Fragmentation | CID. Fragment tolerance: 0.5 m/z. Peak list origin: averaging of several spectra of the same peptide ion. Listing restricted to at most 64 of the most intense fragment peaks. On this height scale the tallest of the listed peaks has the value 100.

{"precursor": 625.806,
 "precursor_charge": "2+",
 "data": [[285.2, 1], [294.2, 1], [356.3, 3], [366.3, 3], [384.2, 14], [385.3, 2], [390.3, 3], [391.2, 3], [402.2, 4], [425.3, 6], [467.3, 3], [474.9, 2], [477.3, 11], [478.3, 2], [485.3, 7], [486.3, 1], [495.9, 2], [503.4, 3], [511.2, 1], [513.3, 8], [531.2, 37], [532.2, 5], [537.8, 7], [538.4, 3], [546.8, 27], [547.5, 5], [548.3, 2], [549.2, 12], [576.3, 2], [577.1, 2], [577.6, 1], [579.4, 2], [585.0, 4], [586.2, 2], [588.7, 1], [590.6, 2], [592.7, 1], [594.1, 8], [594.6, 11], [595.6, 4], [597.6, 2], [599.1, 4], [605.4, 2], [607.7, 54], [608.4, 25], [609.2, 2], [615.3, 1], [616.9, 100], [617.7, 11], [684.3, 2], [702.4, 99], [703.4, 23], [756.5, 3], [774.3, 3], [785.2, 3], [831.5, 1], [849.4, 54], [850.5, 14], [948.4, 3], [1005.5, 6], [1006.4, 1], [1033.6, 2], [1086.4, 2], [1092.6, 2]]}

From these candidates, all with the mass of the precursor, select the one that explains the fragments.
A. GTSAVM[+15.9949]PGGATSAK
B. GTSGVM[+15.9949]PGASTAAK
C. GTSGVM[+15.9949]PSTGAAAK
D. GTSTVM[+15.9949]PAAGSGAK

B: GTSGVM[+15.9949]PGASTAAK. The matched b and y ions number 9 for A, 18 for B, 14 for C and 6 for D.

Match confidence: 0.99
Peak identities:
mz,ion
384.2,b5-H2O
385.3,b5-H2O M+1
390.3,y4
402.2,b5
425.3,y9^2
474.9,y10^2
477.3,y5
478.3,y5 M+1
503.4,y11^2
531.2,b6-H2O
546.8,y12^2
548.3,y6
549.2,b6
605.4,y7
616.9,precursor-H2O^2
702.4,y8
774.3,b9
849.4,y9
850.5,y9 M+1
948.4,y10
1086.4,b13-H2O
1092.6,y12